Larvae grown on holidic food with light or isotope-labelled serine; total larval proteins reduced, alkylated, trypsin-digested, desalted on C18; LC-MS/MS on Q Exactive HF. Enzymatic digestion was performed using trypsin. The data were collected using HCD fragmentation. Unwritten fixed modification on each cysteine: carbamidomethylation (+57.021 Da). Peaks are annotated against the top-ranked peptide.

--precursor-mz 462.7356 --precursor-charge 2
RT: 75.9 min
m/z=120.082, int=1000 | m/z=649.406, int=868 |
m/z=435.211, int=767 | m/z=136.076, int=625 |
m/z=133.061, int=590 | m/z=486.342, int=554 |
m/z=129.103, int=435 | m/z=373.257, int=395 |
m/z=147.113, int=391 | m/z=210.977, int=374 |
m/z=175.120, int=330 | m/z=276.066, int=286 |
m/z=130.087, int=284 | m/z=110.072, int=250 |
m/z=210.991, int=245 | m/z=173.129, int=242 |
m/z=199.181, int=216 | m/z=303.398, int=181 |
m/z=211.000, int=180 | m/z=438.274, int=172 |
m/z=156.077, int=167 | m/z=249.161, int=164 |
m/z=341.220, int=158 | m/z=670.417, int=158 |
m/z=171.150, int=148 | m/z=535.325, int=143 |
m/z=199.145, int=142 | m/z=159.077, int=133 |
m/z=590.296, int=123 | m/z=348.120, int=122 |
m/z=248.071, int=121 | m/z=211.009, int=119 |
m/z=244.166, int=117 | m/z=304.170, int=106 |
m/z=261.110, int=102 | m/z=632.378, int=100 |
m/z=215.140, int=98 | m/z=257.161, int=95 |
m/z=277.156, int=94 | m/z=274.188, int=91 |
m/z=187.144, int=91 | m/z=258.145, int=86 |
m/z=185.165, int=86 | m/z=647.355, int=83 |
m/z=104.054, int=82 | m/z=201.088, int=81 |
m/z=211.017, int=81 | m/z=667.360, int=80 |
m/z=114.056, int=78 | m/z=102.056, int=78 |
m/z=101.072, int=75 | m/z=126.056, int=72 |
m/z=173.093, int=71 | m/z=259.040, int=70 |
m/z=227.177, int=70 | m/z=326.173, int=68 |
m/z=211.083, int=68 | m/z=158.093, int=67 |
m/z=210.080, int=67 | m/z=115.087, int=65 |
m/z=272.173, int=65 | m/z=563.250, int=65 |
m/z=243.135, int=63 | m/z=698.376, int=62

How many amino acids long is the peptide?
Residue count: 7.

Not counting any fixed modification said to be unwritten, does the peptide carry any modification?
No modification to report.

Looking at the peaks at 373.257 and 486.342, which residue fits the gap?
Between the peaks lies a gap of 113.085, matching leucine or isoleucine (L/I), for which the residue mass is 113.084.

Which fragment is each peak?
136.076  imm(Y)
158.093  y1-17
175.120  y1
248.071  a2
257.161  y2-17
274.188  y2
276.066  b2
373.257  y3
486.342  y4
632.378  y5-17
649.406  y5

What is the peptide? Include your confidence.
* DCYIVVR, 99%

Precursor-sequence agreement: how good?
The theoretical m/z is 462.7340, which gives an error of +3.4 ppm.

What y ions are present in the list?
y1, y2, y3, y4 and y5.